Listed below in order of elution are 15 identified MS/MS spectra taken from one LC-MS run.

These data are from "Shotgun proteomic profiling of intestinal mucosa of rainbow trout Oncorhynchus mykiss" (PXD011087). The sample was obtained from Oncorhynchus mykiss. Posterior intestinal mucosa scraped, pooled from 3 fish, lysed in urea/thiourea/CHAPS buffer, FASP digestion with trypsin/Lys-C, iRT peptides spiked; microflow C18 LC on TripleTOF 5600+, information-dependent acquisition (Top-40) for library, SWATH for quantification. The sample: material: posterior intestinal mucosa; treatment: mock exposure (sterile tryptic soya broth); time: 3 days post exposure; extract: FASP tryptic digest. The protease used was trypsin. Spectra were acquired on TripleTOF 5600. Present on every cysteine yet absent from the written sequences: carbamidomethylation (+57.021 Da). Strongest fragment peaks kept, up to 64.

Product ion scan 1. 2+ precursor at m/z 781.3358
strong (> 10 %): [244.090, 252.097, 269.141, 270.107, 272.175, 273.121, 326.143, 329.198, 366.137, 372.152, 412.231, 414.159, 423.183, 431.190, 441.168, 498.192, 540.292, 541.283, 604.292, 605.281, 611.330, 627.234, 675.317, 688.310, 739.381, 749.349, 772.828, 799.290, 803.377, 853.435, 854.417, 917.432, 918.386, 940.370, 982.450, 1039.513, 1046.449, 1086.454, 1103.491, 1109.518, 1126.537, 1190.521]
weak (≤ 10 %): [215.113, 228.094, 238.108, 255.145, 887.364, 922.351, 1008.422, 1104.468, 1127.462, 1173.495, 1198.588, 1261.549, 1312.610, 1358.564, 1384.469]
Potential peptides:
- GEGGASGENGAAGAM[+15.9949]GPR - near certain, 99%
Chemical formula: C59H96N22O26S; Calculated mass: 1560.6587 Da; Observed mass: 1560.657 Da; Order not shown by the fragments: G1-E2, G10-A11, G13-A14, P17-R18
Fragment assignments:
* 244.090 = b3
* 255.145 = y2-NH3
* 272.175 = y2
* 273.121 = internal GGAS
* 329.198 = y3
* 372.152 = b5
* 412.231 = y4-CH4SO
* 441.168 = b6-H2O
* 498.192 = b7-H2O
* 540.292 = y6-CH4SO
* 604.292 = y6
* 611.330 = y7-CH4SO
* 627.234 = b8-H2O
* 675.317 = y7
* 688.310 = y16^2+
* 739.381 = y9-CH4SO
* 772.828 = parent-NH3^2+
* 799.290 = b10-NH3
* 803.377 = y9
* 887.364 = b11
* 917.432 = y10
* 940.370 = b12-H2O
* 1046.449 = y11
* 1086.454 = b14
* 1103.491 = y12
* 1173.495 = y13-NH3
* 1190.521 = y13
* 1261.549 = y14
* 1358.564 = y16-NH3

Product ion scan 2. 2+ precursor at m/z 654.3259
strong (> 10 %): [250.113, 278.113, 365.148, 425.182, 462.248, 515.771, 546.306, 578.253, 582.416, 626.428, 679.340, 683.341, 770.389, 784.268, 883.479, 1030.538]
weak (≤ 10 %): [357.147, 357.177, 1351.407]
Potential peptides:
- NYFLSHAQTAR - very likely, 90%
Chemical formula: C58H86N18O17; Calculated mass: 1306.6418 Da; Observed mass: 1306.637 Da; Order not shown by the fragments: N1-Y2, S5-H6, A7-R11
Fragment assignments:
* 278.113 = b2
* 425.182 = b3
* 515.771 = y9^2+
* 546.306 = y5
* 770.389 = y7
* 883.479 = y8
* 1030.538 = y9

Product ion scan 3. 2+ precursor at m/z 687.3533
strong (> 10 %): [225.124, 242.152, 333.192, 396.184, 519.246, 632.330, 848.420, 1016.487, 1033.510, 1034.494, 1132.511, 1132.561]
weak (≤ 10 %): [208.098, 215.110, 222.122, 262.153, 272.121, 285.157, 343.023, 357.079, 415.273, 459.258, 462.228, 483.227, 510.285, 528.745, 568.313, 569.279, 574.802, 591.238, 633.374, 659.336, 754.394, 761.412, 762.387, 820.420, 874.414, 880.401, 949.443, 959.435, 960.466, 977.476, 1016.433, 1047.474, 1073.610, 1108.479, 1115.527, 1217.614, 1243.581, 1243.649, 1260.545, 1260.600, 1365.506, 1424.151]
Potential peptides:
- IQVGQSEIGEASR - near certain, 99%
Chemical formula: C56H96N18O22; Calculated mass: 1372.6947 Da; Observed mass: 1372.692 Da; Order not shown by the fragments: G4-Q5, S6-E7, S12-R13
Fragment assignments:
* 225.124 = b2-NH3
* 242.152 = b2
* 262.153 = y2
* 285.157 = internal QVG
* 333.192 = y3
* 462.228 = y4
* 519.246 = y5
* 632.330 = y6
* 848.420 = y8
* 959.435 = y9-NH3
* 1033.510 = y10
* 1115.527 = y11-NH3
* 1132.561 = y11
* 1243.581 = y12-NH3
* 1260.600 = y12

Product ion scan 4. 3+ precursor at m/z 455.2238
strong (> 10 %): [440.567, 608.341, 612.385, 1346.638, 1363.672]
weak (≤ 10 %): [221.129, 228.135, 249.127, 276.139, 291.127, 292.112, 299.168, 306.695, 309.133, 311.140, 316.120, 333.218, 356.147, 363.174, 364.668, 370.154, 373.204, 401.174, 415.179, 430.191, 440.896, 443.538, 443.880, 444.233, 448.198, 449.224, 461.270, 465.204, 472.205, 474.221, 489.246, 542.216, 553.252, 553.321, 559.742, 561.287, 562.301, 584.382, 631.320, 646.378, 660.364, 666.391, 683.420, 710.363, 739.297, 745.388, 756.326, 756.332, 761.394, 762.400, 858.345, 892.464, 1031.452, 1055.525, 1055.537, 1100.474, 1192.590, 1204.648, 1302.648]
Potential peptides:
- GNHYFHFQSVK - near certain, 99%
Chemical formula: C64H86N18O16; Calculated mass: 1362.6469 Da; Observed mass: 1362.650 Da; Order not shown by the fragments: G1-N2, V10-K11
Fragment assignments:
* 309.133 = b3
* 333.218 = y3
* 370.154 = b6-NH3^2+
* 373.204 = y6^2+
* 449.224 = parent-H2O^3+
* 461.270 = y4
* 559.742 = b9^2+
* 608.341 = y5
* 739.297 = b6-NH3
* 745.388 = y6
* 756.326 = b6
* 892.464 = y7
* 1031.452 = b8
* 1055.525 = y8
* 1100.474 = b9-H2O
* 1192.590 = y9

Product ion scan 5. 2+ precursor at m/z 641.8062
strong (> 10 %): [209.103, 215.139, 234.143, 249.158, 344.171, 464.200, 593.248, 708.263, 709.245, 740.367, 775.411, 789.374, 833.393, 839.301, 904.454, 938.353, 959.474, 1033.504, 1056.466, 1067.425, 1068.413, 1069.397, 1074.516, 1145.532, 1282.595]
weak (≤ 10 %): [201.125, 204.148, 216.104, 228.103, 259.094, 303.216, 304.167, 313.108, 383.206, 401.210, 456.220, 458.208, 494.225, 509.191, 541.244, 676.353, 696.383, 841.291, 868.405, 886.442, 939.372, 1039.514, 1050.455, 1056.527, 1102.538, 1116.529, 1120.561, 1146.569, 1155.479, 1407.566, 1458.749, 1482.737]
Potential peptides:
- HADGLFTSGYSK - very likely, 90%
Chemical formula: C57H83N15O19; Calculated mass: 1281.5990 Da; Observed mass: 1281.598 Da; Order not shown by the fragments: G4-L5, F6-Y10, S11-K12
Fragment assignments:
* 209.103 = b2
* 234.143 = y2
* 494.225 = b5
* 789.374 = y7
* 868.405 = b9-H2O
* 959.474 = y9
* 1074.516 = y10
* 1145.532 = y11
* 1282.595 = parent

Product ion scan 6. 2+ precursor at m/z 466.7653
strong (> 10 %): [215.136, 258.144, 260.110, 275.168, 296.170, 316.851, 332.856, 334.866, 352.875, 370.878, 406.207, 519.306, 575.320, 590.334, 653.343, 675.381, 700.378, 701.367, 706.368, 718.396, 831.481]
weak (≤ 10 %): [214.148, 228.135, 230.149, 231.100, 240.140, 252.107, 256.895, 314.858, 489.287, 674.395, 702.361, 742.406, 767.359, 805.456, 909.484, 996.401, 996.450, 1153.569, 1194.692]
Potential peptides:
- TLQAIMQK - near certain, 99%
Chemical formula: C40H73N11O12S; Calculated mass: 931.5161 Da; Observed mass: 931.516 Da; Order not shown by the fragments: Q7-K8
Fragment assignments:
* 215.136 = b2
* 258.144 = y2-NH3
* 275.168 = y2
* 406.207 = y3
* 519.306 = y4
* 590.334 = y5
* 701.367 = y6-NH3
* 718.396 = y6
* 831.481 = y7

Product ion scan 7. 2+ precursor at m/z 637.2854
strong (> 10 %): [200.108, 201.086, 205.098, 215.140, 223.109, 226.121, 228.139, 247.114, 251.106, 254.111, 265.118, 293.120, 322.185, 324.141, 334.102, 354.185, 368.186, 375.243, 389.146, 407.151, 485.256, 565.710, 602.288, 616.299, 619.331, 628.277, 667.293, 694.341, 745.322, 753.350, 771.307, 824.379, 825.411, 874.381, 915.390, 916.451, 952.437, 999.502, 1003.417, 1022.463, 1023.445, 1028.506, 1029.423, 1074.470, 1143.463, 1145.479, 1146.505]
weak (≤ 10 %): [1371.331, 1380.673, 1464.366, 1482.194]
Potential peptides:
- QAAEEEMYFR - very likely, 90%
Chemical formula: C55H80N14O19S; Calculated mass: 1272.5445 Da; Observed mass: 1272.556 Da; Order not shown by the fragments: F9-R10
Fragment assignments:
* 254.111 = b3-NH3
* 322.185 = y2
* 485.256 = y3
* 616.299 = y4
* 628.277 = parent-H2O^2+
* 745.322 = y5
* 771.307 = b7-H2O
* 874.381 = y6
* 1003.417 = y7
* 1074.470 = y8
* 1145.479 = y9

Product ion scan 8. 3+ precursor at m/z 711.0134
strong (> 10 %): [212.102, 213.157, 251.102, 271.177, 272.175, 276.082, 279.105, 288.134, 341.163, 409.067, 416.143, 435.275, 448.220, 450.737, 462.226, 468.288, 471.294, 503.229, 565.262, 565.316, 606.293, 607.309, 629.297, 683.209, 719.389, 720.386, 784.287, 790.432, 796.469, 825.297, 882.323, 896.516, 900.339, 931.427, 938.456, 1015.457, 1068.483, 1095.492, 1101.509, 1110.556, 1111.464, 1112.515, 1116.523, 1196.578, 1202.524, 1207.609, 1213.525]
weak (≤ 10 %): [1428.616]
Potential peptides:
- LVYDHPNDGTTQALGTCLR - very likely, 90%
Chemical formula: C90H143N27O31S; Calculated mass: 2130.0164 Da; Observed mass: 2130.018 Da; Order not shown by the fragments: L1-V2, Y3-T10, G15-R19
Fragment assignments:
* 213.157 = b2
* 271.177 = y2-NH3
* 450.737 = y8-H2O^2+
* 606.293 = y5
* 719.389 = y6
* 790.432 = y7
* 1095.492 = b10-NH3
* 1112.515 = b10
* 1213.525 = b11

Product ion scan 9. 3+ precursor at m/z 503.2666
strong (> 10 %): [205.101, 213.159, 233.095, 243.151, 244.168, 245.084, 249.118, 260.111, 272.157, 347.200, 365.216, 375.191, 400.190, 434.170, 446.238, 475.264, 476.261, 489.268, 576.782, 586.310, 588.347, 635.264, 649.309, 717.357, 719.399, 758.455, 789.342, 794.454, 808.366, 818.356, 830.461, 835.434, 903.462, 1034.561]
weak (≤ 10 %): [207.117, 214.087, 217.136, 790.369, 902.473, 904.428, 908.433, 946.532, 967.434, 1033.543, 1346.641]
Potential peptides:
- TMLESSTGLIQTAR - very likely, 90%
Chemical formula: C62H110N18O23S; Calculated mass: 1506.7712 Da; Observed mass: 1506.778 Da; Order not shown by the fragments: T1-M2, L3-S5, S6-T7, G8-L9, T12-R14
Fragment assignments:
* 205.101 = a2
* 233.095 = b2
* 347.200 = y3
* 475.264 = y4
* 588.347 = y5
* 758.455 = y7
* 789.342 = b8-H2O
* 946.532 = y9
* 1033.543 = b10

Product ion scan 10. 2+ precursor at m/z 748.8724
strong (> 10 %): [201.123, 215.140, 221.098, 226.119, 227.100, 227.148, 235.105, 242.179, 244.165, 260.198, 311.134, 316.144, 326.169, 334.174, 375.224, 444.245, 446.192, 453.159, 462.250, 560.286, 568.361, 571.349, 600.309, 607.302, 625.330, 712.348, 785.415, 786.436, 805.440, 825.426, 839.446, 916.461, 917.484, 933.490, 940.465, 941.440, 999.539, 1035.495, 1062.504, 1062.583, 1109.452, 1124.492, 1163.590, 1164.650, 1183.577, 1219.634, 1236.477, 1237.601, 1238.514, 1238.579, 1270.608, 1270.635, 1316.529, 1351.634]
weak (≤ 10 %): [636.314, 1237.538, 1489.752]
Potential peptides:
- [+42.0106]-AISDKDISYSDLK - very likely, 90%
Chemical formula: C65H105N15O25; Calculated mass: 1495.7406 Da; Observed mass: 1495.730 Da; Order not shown by the fragments: A1-I2, D4-K5, L12-K13
Fragment assignments:
* 260.198 = y2
* 375.224 = y3
* 444.245 = y4-H2O
* 453.159 = internal SYSD
* 462.250 = y4
* 607.302 = y5-H2O
* 625.330 = y5
* 712.348 = y6
* 785.415 = b7
* 825.426 = y7
* 940.465 = y8
* 1035.495 = b9
* 1183.577 = y10
* 1237.538 = b11
* 1270.608 = y11

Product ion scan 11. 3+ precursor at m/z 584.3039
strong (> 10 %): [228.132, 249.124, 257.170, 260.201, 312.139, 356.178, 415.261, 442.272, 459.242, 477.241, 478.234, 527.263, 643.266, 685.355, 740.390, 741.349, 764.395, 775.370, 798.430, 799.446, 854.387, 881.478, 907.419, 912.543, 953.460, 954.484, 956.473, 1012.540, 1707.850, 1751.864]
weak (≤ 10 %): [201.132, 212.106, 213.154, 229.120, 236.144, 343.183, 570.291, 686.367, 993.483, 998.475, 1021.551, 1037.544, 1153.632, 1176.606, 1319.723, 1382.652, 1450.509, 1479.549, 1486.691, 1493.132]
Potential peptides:
- RATLNELVDYVSTNR - very likely, 90%
Chemical formula: C74H123N23O26; Calculated mass: 1749.9010 Da; Observed mass: 1749.890 Da; Order not shown by the fragments: R1-L4, N5-E6, Y10-V11, S12-R15
Fragment assignments:
* 343.183 = b6^2+
* 442.272 = b4
* 477.241 = y4
* 685.355 = b6
* 798.430 = b7
* 854.387 = y7
* 953.460 = y8
* 1012.540 = b9

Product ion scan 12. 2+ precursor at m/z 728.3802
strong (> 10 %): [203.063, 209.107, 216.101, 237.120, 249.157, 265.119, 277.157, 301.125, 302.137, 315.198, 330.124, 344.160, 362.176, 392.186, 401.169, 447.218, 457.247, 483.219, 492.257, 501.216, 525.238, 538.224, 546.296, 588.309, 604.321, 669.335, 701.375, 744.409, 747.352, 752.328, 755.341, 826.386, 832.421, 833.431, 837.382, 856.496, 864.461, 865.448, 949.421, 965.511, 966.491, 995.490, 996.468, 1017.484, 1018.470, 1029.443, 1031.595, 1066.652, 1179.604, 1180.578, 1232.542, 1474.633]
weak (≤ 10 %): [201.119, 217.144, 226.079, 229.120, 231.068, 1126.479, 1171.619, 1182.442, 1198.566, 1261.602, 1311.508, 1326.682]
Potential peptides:
- YLDVTYICLPAK - near certain, 99%
Chemical formula: C68H106N14O19S; Calculated mass: 1454.7479 Da; Observed mass: 1454.746 Da; Order not shown by the fragments: Y1-L2, Y6-I7, C8-L9, P10-K12
Fragment assignments:
* 249.157 = a2
* 277.157 = b2
* 315.198 = y3
* 392.186 = b3
* 588.309 = y5
* 864.461 = y7
* 965.511 = y8
* 1179.604 = y10

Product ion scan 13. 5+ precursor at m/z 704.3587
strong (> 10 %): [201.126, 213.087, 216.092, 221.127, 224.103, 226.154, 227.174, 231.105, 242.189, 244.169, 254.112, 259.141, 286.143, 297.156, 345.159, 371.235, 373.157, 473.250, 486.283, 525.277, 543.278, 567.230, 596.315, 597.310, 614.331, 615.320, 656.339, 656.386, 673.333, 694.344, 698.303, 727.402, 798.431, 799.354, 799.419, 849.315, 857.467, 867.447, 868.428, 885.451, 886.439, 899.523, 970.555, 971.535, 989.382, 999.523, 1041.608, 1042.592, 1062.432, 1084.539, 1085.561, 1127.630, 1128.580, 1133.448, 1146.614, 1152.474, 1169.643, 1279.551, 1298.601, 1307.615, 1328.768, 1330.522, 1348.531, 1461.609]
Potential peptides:
- KLPSGMPSSLETFYGDHNDISSIAAGDLKELPK - very likely, 90%
Chemical formula: C155H245N39O52S; Calculated mass: 3516.7447 Da; Observed mass: 3516.757 Da; Order not shown by the fragments: K1-L2, P3-M6, P7-S8, L10-I20, S21-I23, G26-K29, E30-L31, P32-K33
Fragment assignments:
* 242.189 = b2
* 244.169 = y2
* 286.143 = internal GDL
* 373.157 = internal PSGM
* 486.283 = y4
* 596.315 = b6-H2O
* 597.310 = b6-NH3
* 614.331 = b6
* 798.431 = b8
* 867.447 = b9-H2O
* 868.428 = b9-NH3
* 885.451 = b9
* 899.523 = y8
* 970.555 = y9
* 1041.608 = y10
* 1328.768 = y13

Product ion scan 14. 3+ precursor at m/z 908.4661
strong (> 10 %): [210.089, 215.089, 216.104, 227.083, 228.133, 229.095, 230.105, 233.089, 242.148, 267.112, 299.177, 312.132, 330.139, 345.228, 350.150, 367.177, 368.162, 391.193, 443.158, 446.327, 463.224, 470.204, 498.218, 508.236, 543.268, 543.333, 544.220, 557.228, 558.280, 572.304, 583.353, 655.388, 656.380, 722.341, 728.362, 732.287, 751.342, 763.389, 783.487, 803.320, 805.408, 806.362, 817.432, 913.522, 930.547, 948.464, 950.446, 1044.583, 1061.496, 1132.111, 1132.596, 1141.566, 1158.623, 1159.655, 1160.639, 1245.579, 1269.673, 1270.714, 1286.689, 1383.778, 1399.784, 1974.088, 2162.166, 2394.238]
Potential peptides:
- GGNTMTGMALNYILQNNFKPNVGLR - near certain, 99%
Chemical formula: C118H191N35O35S2; Calculated mass: 2722.3683 Da; Observed mass: 2722.376 Da; Order not shown by the fragments: G1-N3, G7-M8, A9-I13, P20-V22, G23-R25
Fragment assignments:
* 228.133 = internal LN
* 229.095 = b3
* 242.148 = internal LQ
* 312.132 = b4-H2O
* 330.139 = b4
* 345.228 = y3
* 544.220 = b6-H2O
* 655.388 = y6
* 732.287 = b8-H2O
* 783.487 = y7
* 803.320 = b9-H2O
* 913.522 = y8-NH3
* 930.547 = y8
* 1044.583 = y9
* 1132.111 = y20^2+
* 1158.623 = y10
* 1269.673 = y11-NH3
* 1286.689 = y11
* 1399.784 = y12
* 1974.088 = y17
* 2162.166 = y19
* 2394.238 = y21

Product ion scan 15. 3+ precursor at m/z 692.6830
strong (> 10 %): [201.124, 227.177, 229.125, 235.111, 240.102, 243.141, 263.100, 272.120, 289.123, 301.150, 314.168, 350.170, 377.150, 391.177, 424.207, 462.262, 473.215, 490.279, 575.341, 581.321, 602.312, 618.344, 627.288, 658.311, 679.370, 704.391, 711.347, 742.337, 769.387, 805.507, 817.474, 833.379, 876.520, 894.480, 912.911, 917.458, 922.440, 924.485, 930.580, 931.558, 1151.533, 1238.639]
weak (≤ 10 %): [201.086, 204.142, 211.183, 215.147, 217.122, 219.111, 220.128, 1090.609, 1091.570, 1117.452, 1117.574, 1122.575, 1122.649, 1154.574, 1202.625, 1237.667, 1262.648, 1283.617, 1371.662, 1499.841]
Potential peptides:
- EAIAGAGTDEACLIEILSSR - very likely, 90%
Chemical formula: C86H146N24O33S; Calculated mass: 2075.0205 Da; Observed mass: 2075.027 Da; Order not shown by the fragments: E1-A2, A4-E10, L17-R20
Fragment assignments:
* 201.086 = b2
* 314.168 = b3
* 462.262 = y4
* 575.341 = y5
* 581.321 = y10^2+
* 704.391 = y6
* 817.474 = y7
* 930.580 = y8
* 1090.609 = y9